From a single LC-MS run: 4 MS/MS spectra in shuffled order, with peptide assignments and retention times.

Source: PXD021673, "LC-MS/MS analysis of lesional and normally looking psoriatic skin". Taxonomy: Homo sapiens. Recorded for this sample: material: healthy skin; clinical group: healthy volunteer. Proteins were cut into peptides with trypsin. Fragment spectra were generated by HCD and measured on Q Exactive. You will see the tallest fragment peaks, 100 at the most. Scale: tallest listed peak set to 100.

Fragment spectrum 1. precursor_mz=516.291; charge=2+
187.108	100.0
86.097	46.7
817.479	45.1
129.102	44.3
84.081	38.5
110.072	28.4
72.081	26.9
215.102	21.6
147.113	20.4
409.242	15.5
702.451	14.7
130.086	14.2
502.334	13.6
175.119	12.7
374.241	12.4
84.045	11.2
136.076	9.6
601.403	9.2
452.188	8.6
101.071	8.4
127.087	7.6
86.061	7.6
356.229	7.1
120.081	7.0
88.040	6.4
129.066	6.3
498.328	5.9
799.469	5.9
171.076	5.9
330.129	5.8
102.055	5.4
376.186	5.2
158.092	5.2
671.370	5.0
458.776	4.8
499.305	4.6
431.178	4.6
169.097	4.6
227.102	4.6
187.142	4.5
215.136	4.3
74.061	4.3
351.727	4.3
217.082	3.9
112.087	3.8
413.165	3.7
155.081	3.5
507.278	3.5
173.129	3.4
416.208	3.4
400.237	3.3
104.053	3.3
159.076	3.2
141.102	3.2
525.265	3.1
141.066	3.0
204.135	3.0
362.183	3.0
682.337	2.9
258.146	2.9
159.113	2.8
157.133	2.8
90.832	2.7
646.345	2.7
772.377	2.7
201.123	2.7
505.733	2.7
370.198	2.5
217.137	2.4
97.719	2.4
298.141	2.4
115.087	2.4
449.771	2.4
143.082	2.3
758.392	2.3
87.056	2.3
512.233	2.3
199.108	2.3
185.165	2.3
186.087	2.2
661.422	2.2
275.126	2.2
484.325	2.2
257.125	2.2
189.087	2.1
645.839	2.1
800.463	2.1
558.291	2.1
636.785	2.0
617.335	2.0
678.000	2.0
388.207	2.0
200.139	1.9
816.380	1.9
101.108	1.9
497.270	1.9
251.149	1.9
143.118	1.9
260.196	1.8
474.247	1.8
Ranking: {"DVDTVKGGLK": "99%"}
Ions assigned:
mz,ion
187.108,a2
86.097,imm(L/I)
817.479,y8
129.102,y1-18
84.081,imm(K-17)
72.081,imm(V)
215.102,b2
147.113,y1
409.242,y8^2
702.451,y7
130.086,y1-17
502.334,y5
374.241,y4
601.403,y6
356.229,y4-18
88.040,a1
799.469,y8-18
330.129,b3
458.776,y9^2
431.178,b4
74.061,imm(T)
351.727,y7^2
217.082,internal-DT
413.165,b4-18
173.129,internal-TV-28
400.237,y8-18^2
772.377,b8
201.123,internal-TV
449.771,y9-18^2
512.233,b5-18
189.087,internal-DT-28
101.108,imm(K)
260.196,y2
Elution time: 27.2 minutes

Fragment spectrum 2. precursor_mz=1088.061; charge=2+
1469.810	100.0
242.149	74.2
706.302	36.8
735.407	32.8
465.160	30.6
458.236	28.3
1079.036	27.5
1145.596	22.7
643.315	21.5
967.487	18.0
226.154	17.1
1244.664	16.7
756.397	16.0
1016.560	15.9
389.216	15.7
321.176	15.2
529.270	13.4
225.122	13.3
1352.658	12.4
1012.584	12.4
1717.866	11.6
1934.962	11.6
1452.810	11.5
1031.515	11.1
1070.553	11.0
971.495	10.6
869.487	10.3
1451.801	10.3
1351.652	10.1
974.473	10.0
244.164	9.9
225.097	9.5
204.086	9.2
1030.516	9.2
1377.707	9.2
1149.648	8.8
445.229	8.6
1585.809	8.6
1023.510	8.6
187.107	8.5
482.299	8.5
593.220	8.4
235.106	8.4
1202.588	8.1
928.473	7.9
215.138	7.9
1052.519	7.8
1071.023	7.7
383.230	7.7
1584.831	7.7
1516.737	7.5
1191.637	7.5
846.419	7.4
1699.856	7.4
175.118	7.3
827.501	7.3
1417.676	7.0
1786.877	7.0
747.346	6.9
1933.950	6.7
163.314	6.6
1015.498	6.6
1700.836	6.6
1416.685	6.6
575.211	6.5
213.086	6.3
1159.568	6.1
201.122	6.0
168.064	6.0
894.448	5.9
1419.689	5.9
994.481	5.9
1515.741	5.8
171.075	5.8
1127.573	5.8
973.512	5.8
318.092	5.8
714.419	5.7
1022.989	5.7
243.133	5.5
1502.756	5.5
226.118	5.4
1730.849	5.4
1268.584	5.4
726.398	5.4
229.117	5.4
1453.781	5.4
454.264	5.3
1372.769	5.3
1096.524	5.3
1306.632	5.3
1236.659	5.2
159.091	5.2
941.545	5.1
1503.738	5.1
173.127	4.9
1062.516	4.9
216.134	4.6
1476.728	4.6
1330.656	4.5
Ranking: {"IQFSDDPKVEFLLNAHSSK": "99%"}
Ions assigned:
mz,ion
1469.810,y13
242.149,b2
706.302,b6
735.407,y13^2
465.160,internal-FSDD
458.236,y4
1079.036,precursor-18^2
1145.596,y10
643.315,y6
967.487,y17^2
226.154,internal-PK
1244.664,y11
756.397,y7
1016.560,y9
389.216,b3
321.176,y3
529.270,y5
225.122,b2-17
1717.866,b15
1934.962,y17 13C
1452.810,y13-18 13C
1031.515,y18^2
971.495,b17^2
869.487,y8
1451.801,y13-18
225.097,internal-HS
1030.516,b9
235.106,internal-FS
1584.831,y14
1699.856,y15
1786.877,y16
1933.950,y17
1700.836,b15-17
213.086,internal-DP
1159.568,b10
201.122,internal-VE-28
1419.689,b12
1127.573,y10-18
318.092,internal-SDD
714.419,internal-PKVEFL
1022.989,y18-17^2
726.398,y13-18^2
229.117,internal-VE
454.264,internal-PKVE
1372.769,y12
1306.632,b11
216.134,y2-18
Elution time: 56.4 minutes

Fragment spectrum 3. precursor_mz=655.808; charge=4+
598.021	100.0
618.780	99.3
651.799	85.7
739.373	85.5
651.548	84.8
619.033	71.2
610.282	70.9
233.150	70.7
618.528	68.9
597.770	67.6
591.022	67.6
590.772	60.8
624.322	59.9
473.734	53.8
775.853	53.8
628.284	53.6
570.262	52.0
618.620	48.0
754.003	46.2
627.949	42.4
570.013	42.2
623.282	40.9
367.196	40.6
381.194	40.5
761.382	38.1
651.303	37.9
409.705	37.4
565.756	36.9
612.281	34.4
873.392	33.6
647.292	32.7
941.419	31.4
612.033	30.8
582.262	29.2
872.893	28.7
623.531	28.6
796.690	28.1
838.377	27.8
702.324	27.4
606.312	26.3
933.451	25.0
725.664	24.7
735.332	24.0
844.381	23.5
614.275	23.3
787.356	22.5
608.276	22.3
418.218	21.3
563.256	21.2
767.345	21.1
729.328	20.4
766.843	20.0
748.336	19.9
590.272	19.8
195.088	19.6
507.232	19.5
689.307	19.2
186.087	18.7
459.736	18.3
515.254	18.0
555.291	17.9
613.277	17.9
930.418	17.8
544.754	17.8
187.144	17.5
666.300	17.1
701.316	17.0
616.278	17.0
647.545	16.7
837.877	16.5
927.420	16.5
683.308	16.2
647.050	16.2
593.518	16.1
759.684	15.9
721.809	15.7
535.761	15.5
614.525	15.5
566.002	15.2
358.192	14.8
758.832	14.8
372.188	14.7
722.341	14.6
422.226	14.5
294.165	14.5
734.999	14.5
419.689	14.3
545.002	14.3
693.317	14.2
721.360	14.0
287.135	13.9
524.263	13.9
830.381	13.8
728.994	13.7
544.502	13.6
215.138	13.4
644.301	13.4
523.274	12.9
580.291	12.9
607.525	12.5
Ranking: {"RHQTTHGQTGDTTEHGHPSHGQTI": "99%"}
Ions assigned:
mz,ion
651.799,b12-18^2
739.373,y7
651.548,precursor-17^4
610.282,b11^2
233.150,y2
624.322,b5
473.734,b8^2
775.853,b14^2
628.284,b17^3 13C
754.003,b21^3
627.949,b17^3
381.194,b6^2
761.382,b6
651.303,precursor-18^4
409.705,b7^2
873.392,b16^2 13C
941.419,b17^2
582.262,b16^3
872.893,b16^2
796.690,b22^3
838.377,y16^2 13C
702.324,b13-18^2
606.312,b5-18
933.451,y9
735.332,b20^3 13C
844.381,b15^2
787.356,y15^2
608.276,internal-PSHGQT
563.256,b15^3
767.345,b14-17^2
766.843,b14-18^2
195.088,internal-HG
507.232,internal-PSHGQ
689.307,b19^3
186.087,internal-GQ
515.254,b9-18^2
555.291,y5
930.418,y18^2
666.300,y19^3
837.877,y16^2
535.761,y10^2
372.188,b6-18^2
722.341,y7-17
422.226,b3
294.165,b2
734.999,b20^3
721.360,y7-18
287.135,internal-GQT
524.263,b9^2
830.381,b23^3
215.138,y2-18
523.274,b4
Elution time: 18.7 minutes

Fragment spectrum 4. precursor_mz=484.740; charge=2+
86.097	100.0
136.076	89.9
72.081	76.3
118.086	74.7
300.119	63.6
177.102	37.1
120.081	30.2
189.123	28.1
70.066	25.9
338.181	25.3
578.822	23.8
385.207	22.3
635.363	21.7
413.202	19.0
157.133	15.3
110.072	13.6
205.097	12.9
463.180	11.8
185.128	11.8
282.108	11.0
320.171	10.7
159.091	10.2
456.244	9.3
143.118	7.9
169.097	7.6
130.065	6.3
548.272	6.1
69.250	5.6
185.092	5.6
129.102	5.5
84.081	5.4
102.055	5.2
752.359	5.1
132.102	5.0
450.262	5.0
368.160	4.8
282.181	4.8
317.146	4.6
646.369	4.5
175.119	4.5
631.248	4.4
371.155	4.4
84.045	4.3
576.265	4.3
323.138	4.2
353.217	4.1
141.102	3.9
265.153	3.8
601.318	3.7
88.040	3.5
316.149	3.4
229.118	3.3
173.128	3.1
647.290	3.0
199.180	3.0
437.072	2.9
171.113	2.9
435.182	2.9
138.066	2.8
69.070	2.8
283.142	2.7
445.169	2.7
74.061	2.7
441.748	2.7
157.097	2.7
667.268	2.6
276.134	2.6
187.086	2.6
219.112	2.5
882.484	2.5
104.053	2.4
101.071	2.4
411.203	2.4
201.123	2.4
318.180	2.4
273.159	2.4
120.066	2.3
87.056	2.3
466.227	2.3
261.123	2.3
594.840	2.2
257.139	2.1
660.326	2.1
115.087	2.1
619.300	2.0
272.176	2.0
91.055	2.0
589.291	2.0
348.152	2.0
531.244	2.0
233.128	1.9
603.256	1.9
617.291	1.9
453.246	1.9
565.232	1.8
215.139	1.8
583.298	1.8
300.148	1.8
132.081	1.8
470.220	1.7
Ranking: {"GFYPSDIAV": "95%"}
Ions assigned:
mz,ion
86.097,imm(L/I)
136.076,imm(Y)
72.081,imm(V)
118.086,y1
300.119,internal-PSD
177.102,a2
120.081,imm(F)
189.123,y2
70.066,imm(P)
413.202,internal-PSDI
157.133,internal-IA-28
205.097,b2
463.180,internal-YPSD
185.128,internal-IA
282.108,internal-PSD-18
185.092,internal-PS
368.160,b3
601.318,y6
88.040,imm(D)
316.149,internal-SDI
229.118,internal-DI
171.113,y2-18
157.097,internal-PS-28
667.268,b6
187.086,b2-18
201.123,internal-DI-28
261.123,internal-YP
348.152,internal-YPS
233.128,internal-YP-28
Elution time: 63.6 minutes